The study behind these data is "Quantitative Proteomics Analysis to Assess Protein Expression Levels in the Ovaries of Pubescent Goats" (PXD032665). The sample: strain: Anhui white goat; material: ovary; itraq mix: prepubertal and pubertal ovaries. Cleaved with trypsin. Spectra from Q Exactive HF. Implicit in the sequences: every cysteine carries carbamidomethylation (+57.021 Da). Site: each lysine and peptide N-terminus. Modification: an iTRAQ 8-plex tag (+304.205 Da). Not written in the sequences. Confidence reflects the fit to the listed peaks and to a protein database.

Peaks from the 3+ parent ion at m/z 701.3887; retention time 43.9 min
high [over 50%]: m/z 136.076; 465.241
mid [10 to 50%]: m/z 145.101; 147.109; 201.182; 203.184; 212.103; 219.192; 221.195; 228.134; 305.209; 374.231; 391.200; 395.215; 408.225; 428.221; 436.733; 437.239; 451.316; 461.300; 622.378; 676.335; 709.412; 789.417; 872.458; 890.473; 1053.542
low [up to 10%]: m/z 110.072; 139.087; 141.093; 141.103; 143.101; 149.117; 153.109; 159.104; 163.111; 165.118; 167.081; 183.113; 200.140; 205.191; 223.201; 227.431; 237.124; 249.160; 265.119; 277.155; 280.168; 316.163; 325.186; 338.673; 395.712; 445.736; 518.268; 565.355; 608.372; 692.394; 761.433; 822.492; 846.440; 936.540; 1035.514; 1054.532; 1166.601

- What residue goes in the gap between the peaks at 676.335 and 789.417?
  Gap of 113.082 observed, consistent with residue mass 113.084 for leucine or isoleucine (L/I).

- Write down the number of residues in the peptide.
  Peptide length = 13 residues.

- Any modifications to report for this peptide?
  None to report.

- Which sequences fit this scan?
  * CPNLTYLNLSGNK, almost certain

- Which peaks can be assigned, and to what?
  imm. Y: 136.076
NL-CO internal: 200.140
PN internal: 212.103
NL internal: 228.134
YL-CO internal: 249.160
YL internal: 277.155
intact tag: 305.209
PNL internal: 325.186
y1: 451.316
b1: 465.241
y2: 565.355
y3: 622.378
b3: 676.335
y4: 709.412
b4: 789.417
y5: 822.492
b5-H2O: 872.458
b5: 890.473
y6: 936.540
b6-H2O: 1035.514
b6: 1053.542
b7: 1166.601